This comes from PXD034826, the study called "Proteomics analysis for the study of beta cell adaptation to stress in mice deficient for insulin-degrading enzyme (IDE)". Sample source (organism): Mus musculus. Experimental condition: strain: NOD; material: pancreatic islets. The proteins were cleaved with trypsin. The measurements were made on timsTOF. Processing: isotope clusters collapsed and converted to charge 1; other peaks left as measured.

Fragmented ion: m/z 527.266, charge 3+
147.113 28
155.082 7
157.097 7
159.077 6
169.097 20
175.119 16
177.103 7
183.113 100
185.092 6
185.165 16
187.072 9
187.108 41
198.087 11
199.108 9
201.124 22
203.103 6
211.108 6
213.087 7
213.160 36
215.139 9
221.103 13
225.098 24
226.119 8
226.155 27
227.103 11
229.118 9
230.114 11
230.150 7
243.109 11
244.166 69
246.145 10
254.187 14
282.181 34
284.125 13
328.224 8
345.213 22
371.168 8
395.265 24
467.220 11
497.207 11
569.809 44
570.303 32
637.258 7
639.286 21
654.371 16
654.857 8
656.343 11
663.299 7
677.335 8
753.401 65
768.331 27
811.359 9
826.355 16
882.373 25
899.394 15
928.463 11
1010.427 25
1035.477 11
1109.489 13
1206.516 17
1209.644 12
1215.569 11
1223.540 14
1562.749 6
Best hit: HRSEEENQVNLPK (confidence 99%)
PTMs: none
Elemental formula: C65H106N22O24
Calculated mass: 1578.7750 Da
Intensity explained: 24%
Protein match: GTP cyclohydrolase 1 (Gch1, Q05915)
Location: 49-61
Organism: Mus musculus
Assignments: 147.113 y1+, 226.155 y2-H2O+, 244.166 y2+, 497.207 b8-NH3++, 639.286 b5+, 768.331 b6+, 882.373 b7+, 1010.427 b8+, 1109.489 b9+, 1206.516 b10-NH3+, 1223.540 b10+